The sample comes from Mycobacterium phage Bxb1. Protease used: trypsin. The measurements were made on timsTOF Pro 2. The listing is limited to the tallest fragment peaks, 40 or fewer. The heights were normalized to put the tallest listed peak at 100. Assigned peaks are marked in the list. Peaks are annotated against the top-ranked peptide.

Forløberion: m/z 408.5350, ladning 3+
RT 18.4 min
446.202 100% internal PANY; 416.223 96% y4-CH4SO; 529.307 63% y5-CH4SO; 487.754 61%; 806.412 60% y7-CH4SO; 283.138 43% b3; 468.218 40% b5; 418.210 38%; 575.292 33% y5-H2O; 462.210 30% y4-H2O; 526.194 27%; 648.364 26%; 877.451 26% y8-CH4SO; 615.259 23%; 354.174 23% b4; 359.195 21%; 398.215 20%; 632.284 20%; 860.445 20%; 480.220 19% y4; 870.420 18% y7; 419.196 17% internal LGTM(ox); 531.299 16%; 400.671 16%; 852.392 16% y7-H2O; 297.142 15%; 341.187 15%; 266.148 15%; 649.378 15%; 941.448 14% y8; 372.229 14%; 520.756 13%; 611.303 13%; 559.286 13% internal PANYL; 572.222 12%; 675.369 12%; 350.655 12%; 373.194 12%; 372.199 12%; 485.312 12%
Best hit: ANPANYLGTM(ox)R
How sure: 0.75
Runners-up: another sequence or form, probability 0.25
Observed mass: 1222.583 Da